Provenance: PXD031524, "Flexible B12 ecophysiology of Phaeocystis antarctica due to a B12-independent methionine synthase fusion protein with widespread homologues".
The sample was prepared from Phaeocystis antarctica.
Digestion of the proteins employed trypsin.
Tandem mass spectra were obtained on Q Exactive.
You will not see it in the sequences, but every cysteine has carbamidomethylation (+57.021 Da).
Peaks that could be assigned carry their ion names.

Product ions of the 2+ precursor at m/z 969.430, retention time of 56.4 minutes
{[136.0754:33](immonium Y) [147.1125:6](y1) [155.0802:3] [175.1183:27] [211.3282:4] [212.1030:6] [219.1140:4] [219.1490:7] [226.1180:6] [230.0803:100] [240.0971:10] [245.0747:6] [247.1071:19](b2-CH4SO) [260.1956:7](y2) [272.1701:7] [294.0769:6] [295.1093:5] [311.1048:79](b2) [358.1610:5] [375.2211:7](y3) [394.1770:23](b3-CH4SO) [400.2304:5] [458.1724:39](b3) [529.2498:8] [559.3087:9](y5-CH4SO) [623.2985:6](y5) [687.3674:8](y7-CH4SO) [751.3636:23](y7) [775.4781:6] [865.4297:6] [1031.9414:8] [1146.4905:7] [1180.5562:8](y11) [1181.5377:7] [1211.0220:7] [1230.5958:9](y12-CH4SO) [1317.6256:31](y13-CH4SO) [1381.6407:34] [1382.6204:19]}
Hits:
1) YM(+15.99)FVSNSDNLGATM(+15.99)DLK (very high)
Chemical formula: C82H128N20O30S2
Calculated monoisotopic mass: 1936.8547 Da
Share of listed intensity explained: 50%
Backbone bonds with an ion: 8 of 16
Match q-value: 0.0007
Taxon: Phaeocystis antarctica